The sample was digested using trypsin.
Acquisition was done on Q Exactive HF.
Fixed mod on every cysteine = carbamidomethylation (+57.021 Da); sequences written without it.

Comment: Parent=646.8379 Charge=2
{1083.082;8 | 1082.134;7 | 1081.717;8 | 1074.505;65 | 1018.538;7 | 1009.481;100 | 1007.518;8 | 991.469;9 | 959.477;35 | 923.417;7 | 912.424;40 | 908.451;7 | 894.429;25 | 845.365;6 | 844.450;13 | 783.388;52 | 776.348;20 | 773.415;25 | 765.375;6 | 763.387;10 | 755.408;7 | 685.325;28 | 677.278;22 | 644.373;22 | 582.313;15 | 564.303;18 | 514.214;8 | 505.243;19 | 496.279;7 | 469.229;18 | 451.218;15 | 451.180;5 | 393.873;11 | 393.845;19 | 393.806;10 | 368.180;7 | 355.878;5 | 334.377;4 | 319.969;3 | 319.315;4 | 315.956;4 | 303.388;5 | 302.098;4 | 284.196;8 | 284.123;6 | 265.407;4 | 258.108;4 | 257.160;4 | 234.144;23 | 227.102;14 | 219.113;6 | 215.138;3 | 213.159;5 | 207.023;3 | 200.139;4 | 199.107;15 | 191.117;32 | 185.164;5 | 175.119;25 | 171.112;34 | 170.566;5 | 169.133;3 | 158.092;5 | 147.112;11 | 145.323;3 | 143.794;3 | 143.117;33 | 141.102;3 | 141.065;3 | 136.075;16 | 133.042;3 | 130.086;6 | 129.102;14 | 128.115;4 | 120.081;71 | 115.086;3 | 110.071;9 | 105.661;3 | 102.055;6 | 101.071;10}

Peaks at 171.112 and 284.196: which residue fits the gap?
Between the peaks lies a gap of 113.084, matching leucine or isoleucine (L/I), for which the residue mass is 113.084.

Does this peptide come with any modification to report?
No, nothing to report.

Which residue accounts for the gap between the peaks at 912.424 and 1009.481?
Taking the difference yields 97.057, in agreement with proline (P), residue mass 97.053.

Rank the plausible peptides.
GILPEGTEYVSK
Probability correct: 99%

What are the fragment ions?
- imm(E), 102.055
- y1-H2O, 129.102
- y1-NH3, 130.086
- imm(Y), 136.075
- a2, 143.117
- y1, 147.112
- b2, 171.112
- y2, 234.144
- PEG internal, 284.123
- b3, 284.196
- GTEY internal, 451.180
- y4, 496.279
- y9^2, 505.243
- PEGTE internal, 514.214
- PEGTEY internal, 677.278
- y7-H2O, 765.375
- y7, 783.388
- y8, 912.424
- y9-H2O, 991.469
- y9, 1009.481

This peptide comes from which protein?
NADH dehydrogenase [ubiquinone] 1 alpha subcomplex assembly factor 4 (A0AA82MWB6), residues 76 to 87.

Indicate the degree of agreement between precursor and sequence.
theoretical_mz=646.8403; error=-3.7 ppm.

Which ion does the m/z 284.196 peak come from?
Peak m/z 284.196 -> b3: the first 3 residues (GIL), charge 1+.

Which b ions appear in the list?
b2 and b3.